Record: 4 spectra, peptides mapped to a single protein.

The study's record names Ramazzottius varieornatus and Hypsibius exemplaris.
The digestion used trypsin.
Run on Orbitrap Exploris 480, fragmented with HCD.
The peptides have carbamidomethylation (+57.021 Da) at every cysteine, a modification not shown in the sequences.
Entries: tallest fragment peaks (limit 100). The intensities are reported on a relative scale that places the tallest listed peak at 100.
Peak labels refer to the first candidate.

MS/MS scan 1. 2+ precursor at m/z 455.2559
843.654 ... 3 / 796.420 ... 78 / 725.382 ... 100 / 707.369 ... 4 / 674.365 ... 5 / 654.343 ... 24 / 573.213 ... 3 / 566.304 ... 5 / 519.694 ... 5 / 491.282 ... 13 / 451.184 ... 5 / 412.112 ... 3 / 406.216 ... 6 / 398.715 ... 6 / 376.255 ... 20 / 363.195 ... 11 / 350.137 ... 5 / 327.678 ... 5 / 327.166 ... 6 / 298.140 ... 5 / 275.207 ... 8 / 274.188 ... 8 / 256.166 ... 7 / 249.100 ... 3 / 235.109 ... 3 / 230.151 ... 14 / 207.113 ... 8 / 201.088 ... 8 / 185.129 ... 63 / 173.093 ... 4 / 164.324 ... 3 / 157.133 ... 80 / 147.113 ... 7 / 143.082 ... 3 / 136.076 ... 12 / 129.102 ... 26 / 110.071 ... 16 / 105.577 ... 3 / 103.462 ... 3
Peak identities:
ion	m/z
y1 +K	147.11
y2 +K	275.21
y3 +T	376.26
y4 +D	491.28
y5 +Y	654.34
y5++	327.68
y6 +A	725.38
y6++	363.20
y7 +A	796.42
y7++	398.72
b2 +LA	185.13
b3 +A	256.17
y1-H2O	129.10
y6-H2O	707.37
a2	157.13
int(AA)	143.08
int(AY-CO)	207.11
int(TK)	230.15
int(AY)	235.11
int(AYD)	350.14
int(AYDT)	451.18
Y immonium	136.08
Top candidate: LAAYDTKK, near certain, 99%

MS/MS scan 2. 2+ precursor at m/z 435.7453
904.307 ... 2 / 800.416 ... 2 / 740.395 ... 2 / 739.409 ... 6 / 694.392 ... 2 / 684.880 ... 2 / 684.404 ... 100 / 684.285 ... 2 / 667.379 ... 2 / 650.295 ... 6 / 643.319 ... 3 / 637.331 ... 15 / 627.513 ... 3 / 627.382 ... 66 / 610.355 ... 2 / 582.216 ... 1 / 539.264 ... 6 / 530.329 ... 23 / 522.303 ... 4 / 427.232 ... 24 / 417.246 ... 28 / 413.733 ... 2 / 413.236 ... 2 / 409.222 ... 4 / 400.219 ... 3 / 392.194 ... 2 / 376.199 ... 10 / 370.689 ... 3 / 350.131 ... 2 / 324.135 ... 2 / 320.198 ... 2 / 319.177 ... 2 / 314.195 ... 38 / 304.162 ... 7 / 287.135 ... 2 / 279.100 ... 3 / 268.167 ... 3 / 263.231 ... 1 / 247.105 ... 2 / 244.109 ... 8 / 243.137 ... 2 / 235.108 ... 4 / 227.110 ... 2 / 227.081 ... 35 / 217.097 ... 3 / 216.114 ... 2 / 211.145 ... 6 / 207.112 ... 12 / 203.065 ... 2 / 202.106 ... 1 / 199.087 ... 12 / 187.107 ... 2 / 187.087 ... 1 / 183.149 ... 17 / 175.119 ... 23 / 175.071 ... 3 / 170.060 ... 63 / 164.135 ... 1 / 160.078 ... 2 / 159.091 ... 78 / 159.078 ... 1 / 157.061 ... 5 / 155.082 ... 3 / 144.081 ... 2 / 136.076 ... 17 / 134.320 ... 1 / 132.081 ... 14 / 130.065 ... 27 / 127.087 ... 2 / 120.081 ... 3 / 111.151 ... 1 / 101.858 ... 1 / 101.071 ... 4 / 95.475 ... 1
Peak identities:
ion	m/z
y1 +R	175.12
y2 +E	304.16
y3 +L	417.25
y4 +I	530.33
y5 +P	627.38
y5++	314.20
y6 +G	684.40
b2 +WG	244.11
y2-NH3	287.14
y3-NH3	400.22
y5-NH3	610.36
y6-NH3	667.38
a2	216.11
precursor-NH3++	427.23
int(GP-CO)	127.09
int(GP)	155.08
int(PI-CO)	183.15
int(PI)	211.15
int(GPI)	268.17
W immonium	159.09
Top candidate: WGPILER, near certain, 99%

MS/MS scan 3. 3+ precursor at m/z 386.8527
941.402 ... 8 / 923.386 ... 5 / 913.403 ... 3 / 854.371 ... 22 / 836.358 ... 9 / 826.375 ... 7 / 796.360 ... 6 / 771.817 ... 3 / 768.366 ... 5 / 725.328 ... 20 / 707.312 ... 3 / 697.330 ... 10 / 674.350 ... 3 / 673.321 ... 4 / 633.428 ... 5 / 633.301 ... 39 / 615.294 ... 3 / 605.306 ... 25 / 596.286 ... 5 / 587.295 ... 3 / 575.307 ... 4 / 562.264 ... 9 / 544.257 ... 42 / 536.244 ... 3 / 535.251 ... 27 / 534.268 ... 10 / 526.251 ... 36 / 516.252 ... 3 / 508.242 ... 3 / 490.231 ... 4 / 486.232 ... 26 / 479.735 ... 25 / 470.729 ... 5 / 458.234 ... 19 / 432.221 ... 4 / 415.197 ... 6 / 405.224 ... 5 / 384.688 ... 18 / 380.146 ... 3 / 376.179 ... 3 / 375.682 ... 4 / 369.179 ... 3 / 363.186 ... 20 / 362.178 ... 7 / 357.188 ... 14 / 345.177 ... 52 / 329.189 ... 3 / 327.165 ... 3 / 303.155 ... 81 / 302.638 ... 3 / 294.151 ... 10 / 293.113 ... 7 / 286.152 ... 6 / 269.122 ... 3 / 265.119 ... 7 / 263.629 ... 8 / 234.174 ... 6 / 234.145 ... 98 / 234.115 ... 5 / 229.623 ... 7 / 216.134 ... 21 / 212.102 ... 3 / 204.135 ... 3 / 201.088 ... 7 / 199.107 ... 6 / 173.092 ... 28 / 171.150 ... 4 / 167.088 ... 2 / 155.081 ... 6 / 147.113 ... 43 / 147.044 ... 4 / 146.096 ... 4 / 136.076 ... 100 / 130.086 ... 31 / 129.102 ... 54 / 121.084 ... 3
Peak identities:
ion	m/z
y1 +K	147.11
y2 +S	234.15
y3 +E	363.19
y4 +Y	526.25
y4++	263.63
y5 +F	673.32
y7++ +RE	479.74
y8++ +E	544.26
b2 +AE	201.09
b3 +R	357.19
b4 +E	486.23
b5 +F	633.30
b6 +Y	796.36
y1-H2O	129.10
y1-NH3	130.09
y2-H2O	216.13
y3-H2O	345.18
y4-H2O	508.24
y7-H2O++	470.73
y8-H2O++	535.25
b5-H2O	615.29
a2	173.09
a3	329.19
a4	458.23
a5	605.31
a6	768.37
int(YE-CO)	265.12
int(ER)	286.15
int(YE)	293.11
int(YES)	380.15
int(ERE)	415.20
int(EREF)	562.26
int(REFY)	596.29
Y immonium	136.08
Top candidate: AEREFYESK, near certain, 99%

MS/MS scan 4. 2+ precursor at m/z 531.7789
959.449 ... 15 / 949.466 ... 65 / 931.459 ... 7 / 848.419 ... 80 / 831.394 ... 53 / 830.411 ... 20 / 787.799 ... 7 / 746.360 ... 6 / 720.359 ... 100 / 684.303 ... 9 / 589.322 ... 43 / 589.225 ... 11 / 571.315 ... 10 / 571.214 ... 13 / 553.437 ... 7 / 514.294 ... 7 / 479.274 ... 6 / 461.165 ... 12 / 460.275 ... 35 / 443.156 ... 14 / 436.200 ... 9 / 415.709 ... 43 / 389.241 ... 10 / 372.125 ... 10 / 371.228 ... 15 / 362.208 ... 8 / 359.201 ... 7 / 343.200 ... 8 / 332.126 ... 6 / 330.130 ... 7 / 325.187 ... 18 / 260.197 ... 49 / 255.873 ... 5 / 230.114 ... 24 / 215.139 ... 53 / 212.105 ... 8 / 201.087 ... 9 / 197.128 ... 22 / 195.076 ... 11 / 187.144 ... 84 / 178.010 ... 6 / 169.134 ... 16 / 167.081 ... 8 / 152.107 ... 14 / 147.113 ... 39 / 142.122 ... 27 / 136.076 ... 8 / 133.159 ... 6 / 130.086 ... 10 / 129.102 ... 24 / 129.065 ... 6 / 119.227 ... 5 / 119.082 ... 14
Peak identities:
ion	m/z
y1 +K	147.11
y2 +I	260.20
y3 +E	389.24
y4 +A	460.28
y5 +E	589.32
y6 +M	720.36
y7 +Q	848.42
y8 +T	949.47
b2 +LT	215.14
b3 +Q	343.20
y1-H2O	129.10
y1-NH3	130.09
y3-H2O	371.23
y5-H2O	571.32
y7-H2O	830.41
y7-NH3	831.39
y7-H2O++	415.71
y8-H2O	931.46
b2-H2O	197.13
b3-H2O	325.19
a2	187.14
int(EA)	201.09
int(TQ-H2O)	212.11
int(TQ)	230.11
int(EAE)	330.13
int(MEA)	332.13
Top candidate: LTQMEAEIK, near certain, 99%

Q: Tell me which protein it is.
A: Translation elongation factor EF1B beta/delta subunit guanine nucleotide exchange domain-containing protein (RvY_12384-1, A0A1D1VNJ5, Ramazzottius varieornatus).

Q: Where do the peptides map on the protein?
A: AEREFYESK (20-28), LTQMEAEIK (43-51), WGPILER (60-66), LAAYDTKK (134-141).

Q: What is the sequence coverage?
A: 33 of the 236 residues, or 14%.